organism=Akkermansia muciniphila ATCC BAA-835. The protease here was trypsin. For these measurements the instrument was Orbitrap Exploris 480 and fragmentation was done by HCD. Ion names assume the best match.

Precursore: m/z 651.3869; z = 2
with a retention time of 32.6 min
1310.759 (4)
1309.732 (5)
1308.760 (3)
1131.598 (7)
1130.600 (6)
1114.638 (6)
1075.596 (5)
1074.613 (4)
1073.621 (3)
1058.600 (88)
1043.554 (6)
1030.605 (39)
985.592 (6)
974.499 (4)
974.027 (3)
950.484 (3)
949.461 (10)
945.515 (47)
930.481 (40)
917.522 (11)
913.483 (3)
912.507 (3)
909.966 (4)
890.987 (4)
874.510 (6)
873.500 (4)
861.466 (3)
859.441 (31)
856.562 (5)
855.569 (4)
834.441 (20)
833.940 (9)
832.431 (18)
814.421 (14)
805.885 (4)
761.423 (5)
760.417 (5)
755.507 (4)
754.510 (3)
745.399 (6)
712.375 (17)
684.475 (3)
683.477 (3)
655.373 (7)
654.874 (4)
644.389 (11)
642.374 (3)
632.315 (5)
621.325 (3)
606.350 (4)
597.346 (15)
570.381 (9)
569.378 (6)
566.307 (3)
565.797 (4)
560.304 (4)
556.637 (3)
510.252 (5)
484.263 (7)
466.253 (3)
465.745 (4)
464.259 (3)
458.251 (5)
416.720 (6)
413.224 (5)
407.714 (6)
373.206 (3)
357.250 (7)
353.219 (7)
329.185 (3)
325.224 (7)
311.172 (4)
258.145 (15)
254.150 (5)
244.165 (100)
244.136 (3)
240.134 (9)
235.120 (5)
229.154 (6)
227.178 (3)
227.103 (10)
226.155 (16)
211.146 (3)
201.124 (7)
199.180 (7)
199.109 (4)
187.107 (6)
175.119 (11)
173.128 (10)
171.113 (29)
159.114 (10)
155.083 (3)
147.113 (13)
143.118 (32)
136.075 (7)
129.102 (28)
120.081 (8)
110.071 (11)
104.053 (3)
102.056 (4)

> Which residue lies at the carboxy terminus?
Lysine, i.e. K.

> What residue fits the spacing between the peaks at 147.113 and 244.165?
Spacing 97.052 -> proline (P), residue mass 97.053.

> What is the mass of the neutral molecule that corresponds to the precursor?
1300.759 Da = 2 × (m/z − 1.00728).

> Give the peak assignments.
147.113 y1 +K, 244.165 y2 +P, 357.250 y3 +L, 632.315 b6, 745.399 b7 +L, 373.206 b7++, 832.431 b8 +S, 416.720 b8++, 945.515 b9 +L, 1058.600 b10 +L, 129.102 y1-H2O, 226.155 y2-H2O, 814.421 b8-H2O, 407.714 b8-H2O++, 464.259 b9-H2O++, 917.522 a9, 1030.605 a10, 642.374 p-H2O++, 102.056 immonium E, 120.081 immonium F

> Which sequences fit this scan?
GRAEFALSLLPK
Match confidence: high
Probable second peptide in the scan: GLSIAFDLATHR, 2+, precursor 650.86. Ions: 171.113 b2, 175.119 y1, 258.145 b3, 413.224 y3, 484.263 y4, 597.346 y5, 712.375 y6, 859.441 y7, 930.481 y8, 1130.600 y10